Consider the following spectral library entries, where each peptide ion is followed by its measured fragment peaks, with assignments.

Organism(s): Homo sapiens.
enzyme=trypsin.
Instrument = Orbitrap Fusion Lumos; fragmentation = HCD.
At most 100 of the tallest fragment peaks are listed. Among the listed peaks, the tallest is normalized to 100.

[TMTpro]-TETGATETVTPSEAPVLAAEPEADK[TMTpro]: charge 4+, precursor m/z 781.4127
863.479 (100%) = y5
178.410 (59%)
432.244 (43%) = y5^2
764.411 (38%) = b5
637.384 (30%) = y3
451.320 (29%) = y1
1077.537 (28%) = b8-H2O
539.273 (23%)
1295.665 (23%) = b10
314.134 (22%) = int PSE
566.347 (22%) = y2
994.501 (20%) = b7
385.172 (20%) = int PSEA
178.404 (18%)
618.414 (18%)
865.459 (17%) = b6
530.268 (17%)
424.228 (16%)
693.374 (16%) = b4
648.336 (16%)
763.468 (16%)
1095.548 (16%) = b8
1063.559 (15%) = y7
488.749 (15%)
766.425 (14%) = y4
1194.616 (14%) = b9
1134.595 (13%) = y8
227.102 (13%) = int EP
433.233 (13%)
992.522 (11%) = y6
548.279 (10%)
1443.801 (10%) = y11
1277.654 (10%) = b10-H2O
199.107 (10%) = int TP
581.329 (9%) = int PVLAAE
847.448 (9%) = b6-H2O
310.212 (9%) = int PVL
753.483 (9%)
581.293 (9%) = int PSEAPV
452.287 (8%) = int PVLAA
831.413 (8%)
418.299 (8%)
381.249 (7%) = int APVL
486.219 (7%)
1176.605 (7%) = b9-H2O
213.087 (7%) = int ET-H2O
588.807 (7%)
169.133 (6%) = int PV-CO
298.139 (6%) = int EAP
535.305 (6%) = b2
965.494 (6%)
619.410 (6%)
862.476 (6%)
197.128 (6%) = int PV
1247.680 (6%) = y9
720.422 (6%)
382.709 (6%)
636.352 (5%) = b3
836.451 (5%)
302.171 (5%) = int TVT
296.124 (5%) = int PSE-H2O
531.384 (5%)
1679.826 (5%) = b14
974.512 (4%) = y6-H2O
914.487 (4%) = y15^2
201.123 (4%) = int TV
338.186 (4%)
682.340 (4%)
795.424 (4%)
388.288 (4%)
305.214 (4%) = tag ion
230.170 (4%)
482.225 (4%) = int PSEAP
468.209 (4%)
1608.794 (4%) = b13
367.161 (4%)
201.087 (4%) = int EA
976.489 (4%) = b7-H2O
185.092 (4%) = int PS
600.405 (4%)
497.754 (3%)
722.404 (3%) = y11^2
937.497 (3%)
195.076 (3%)
987.908 (3%)
406.262 (3%) = b1
288.119 (3%) = int ETG
736.415 (3%) = a5
666.381 (3%)
423.238 (3%) = y5-H2O^2
574.809 (3%)
1251.644 (3%)
1067.545 (3%)
735.472 (3%)
795.895 (3%)
415.183 (3%) = int TPSE
231.097 (3%) = int ET
178.400 (3%)
167.081 (3%) = int PS-H2O
639.331 (3%)
Probability: 99%

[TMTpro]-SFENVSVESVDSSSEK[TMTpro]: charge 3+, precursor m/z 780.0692
178.411 (100%)
723.437 (81%)
376.252 (80%)
489.336 (67%)
451.320 (65%) = y1
560.373 (65%)
178.404 (40%)
652.399 (38%)
752.461 (36%)
782.401 (31%) = b4
895.485 (29%)
837.971 (26%)
669.426 (23%)
539.315 (23%) = b2
956.485 (23%) = y6
348.257 (23%)
695.441 (22%)
751.946 (22%)
707.437 (22%)
305.214 (21%) = tag ion
230.170 (21%)
295.140 (21%)
1051.556 (19%)
931.003 (18%)
522.358 (18%)
881.469 (17%) = b5
644.366 (17%)
495.763 (16%)
1019.488 (16%)
667.395 (15%) = y3
120.081 (15%) = Imm-F
968.502 (15%) = b6
950.490 (15%) = b6-H2O
461.341 (14%)
702.413 (14%)
475.749 (13%)
1023.046 (13%)
452.283 (13%)
782.918 (12%)
587.823 (12%)
210.124 (11%)
841.459 (11%) = y5
774.735 (11%)
974.517 (10%)
580.363 (10%) = y2
668.358 (10%) = b3
840.432 (9%)
619.409 (9%)
754.427 (9%) = y4
298.139 (8%)
665.290 (8%)
159.113 (8%)
532.378 (8%)
238.118 (8%)
388.289 (8%)
990.518 (8%)
897.953 (8%)
638.384 (8%)
817.512 (8%)
725.897 (7%)
809.461 (7%)
1822.111 (7%)
1067.568 (7%) = b7
461.214 (7%)
479.224 (7%)
624.404 (7%)
634.388 (7%)
776.482 (6%)
1886.501 (6%)
728.425 (6%)
806.506 (6%)
532.251 (6%)
233.180 (6%)
682.367 (6%)
136.076 (6%)
897.451 (6%)
310.209 (6%)
392.247 (5%) = b1
1011.474 (5%)
774.406 (5%)
736.468 (5%)
961.973 (5%)
1266.630 (5%)
182.129 (5%)
1107.572 (5%)
673.901 (5%)
566.345 (5%)
837.338 (5%)
762.471 (4%)
651.380 (4%)
1042.547 (4%)
485.255 (4%)
337.151 (4%)
1121.584 (4%)
650.417 (4%)
875.482 (4%)
533.326 (4%)
979.513 (4%)
276.134 (4%)
633.390 (4%)
Probability: 99%